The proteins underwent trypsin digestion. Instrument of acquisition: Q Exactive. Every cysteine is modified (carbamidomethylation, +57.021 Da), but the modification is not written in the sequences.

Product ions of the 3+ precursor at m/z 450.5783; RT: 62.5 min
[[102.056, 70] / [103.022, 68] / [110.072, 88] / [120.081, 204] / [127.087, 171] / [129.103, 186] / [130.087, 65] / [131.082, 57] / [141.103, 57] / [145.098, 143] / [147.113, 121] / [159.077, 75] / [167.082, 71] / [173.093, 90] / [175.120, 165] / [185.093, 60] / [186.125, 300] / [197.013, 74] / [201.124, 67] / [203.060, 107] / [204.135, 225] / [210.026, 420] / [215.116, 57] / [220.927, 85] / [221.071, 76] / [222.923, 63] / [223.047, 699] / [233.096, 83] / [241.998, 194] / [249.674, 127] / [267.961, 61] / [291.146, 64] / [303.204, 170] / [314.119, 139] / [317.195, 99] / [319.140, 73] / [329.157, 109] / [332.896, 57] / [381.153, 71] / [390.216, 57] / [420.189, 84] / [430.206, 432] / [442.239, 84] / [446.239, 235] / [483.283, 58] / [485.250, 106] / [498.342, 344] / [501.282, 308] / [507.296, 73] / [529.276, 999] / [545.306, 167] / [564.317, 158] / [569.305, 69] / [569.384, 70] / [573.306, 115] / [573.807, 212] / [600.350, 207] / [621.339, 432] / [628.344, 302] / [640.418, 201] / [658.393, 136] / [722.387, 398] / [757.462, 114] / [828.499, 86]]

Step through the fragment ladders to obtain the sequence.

From precursor m/z 450.5783 and charge 3+, the neutral mass comes to 1348.713 Da.

Starting from water plus a proton (19.018), the y series reads from the C-terminus:
y1 147.113: +128.095 = K
y2 204.135: +57.022 = G
y3 303.204: +99.069 = V
y5 507.296: +204.092 = maybe F + G; order not shown
y6 564.317: +57.021 = G
y7 621.339: +57.022 = G
y8 722.387: +101.048 = T
MH+ - last y ion: 627.33 = an unresolved gap

b series, N-terminal residue first, counted from a proton (1.007):
b 329.157: +328.150 = an unresolved gap
b 430.206: +101.049 = T
b 529.276: +99.070 = V
b 628.344: +99.068 = V

Partial sequence: [328.150]TVVTGG[204.092]VGK.

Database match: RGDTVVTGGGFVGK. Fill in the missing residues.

Gap 328.150 -> RGD (328.150)
Gap 204.092 -> GF (204.090)
Total: 1348.710 Da calculated, 1348.713 Da from the precursor.

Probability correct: 99%
Ion assignments: 120.081 -> F immonium; 129.103 -> y1-H2O; 130.087 -> y1-NH3; 147.113 -> y1; 186.125 -> y2-H2O; 204.135 -> y2; 303.204 -> y3; 319.140 -> int(GGGF); 329.157 -> b3; 430.206 -> b4; 501.282 -> a5; 507.296 -> y5; 529.276 -> b5; 564.317 -> y6; 573.807 -> b12²⁺; 600.350 -> a6; 621.339 -> y7; 628.344 -> b6; 722.387 -> y8